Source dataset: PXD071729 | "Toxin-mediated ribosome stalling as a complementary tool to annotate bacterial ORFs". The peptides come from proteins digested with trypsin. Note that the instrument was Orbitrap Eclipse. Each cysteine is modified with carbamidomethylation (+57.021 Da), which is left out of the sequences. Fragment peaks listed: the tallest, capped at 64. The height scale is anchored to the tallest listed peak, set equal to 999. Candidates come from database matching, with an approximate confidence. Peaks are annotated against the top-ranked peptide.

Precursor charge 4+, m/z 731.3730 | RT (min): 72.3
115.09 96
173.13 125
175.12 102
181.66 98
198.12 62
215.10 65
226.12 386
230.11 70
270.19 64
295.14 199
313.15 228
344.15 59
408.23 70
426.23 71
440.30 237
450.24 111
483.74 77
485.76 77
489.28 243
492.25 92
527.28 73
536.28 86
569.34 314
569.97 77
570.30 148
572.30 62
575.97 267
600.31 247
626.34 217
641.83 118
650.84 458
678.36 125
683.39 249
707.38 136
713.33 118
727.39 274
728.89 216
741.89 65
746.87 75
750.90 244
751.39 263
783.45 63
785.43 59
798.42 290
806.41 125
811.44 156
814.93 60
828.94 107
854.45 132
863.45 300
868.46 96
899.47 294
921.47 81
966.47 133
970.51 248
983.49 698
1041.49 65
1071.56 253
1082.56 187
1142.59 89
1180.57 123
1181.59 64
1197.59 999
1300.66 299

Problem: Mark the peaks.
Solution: 175.12 [y1 +R], 489.28 [y5], 626.34 [y6 +H], 727.39 [y7 +T], 798.42 [y8 +A], 899.47 [y9 +T], 450.24 [y9++], 970.51 [y10 +A], 485.76 [y10++], 1071.56 [y11 +T], 536.28 [y11++], 1142.59 [y12 +A], 600.31 [y13++ +G], 1300.66 [y14 +T], 650.84 [y14++], 707.38 [y15++ +I], 750.90 [y16++ +S], 814.93 [y17++ +Q], 863.45 [y18++ +P], 575.97 [y18+++], 270.19 [b2 +RL], 440.30 [b4 +GL], 569.34 [b5 +E], 683.39 [b6 +N], 811.44 [b7 +Q], 868.46 [b8 +G], 983.49 [b9 +D], 492.25 [b9++], 1082.56 [b10 +V], 1197.59 [b11 +D], 641.83 [y14-H2O++], 741.89 [y16-H2O++], 806.41 [y17-NH3++], 854.45 [y18-H2O++], 966.47 [b9-NH3], 483.74 [b9-NH3++], 1180.57 [b11-NH3], 783.45 [a7], 198.12 [int(PQ-CO)], 215.10 [int(DV)], 226.12 [int(PQ)], 230.11 [int(TGA)], 295.14 [int(PQS-H2O)], 313.15 [int(PQS)], 426.23 [int(PQSI)], 527.28 [int(PQSIT)], 751.39 [y16++ 13C]

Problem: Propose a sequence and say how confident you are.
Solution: RLGLENQGDVDPQSITGATATATHGTGVR (99%)

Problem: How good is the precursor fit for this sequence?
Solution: That is an error of +1.3 ppm, since the calculated m/z is 731.3721.

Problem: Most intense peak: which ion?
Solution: At m/z 1197.59: b11, corresponding to the first 11 residues (RLGLENQGDVD), charge 1+.

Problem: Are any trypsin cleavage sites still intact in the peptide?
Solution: Missed sites: 1, after R1.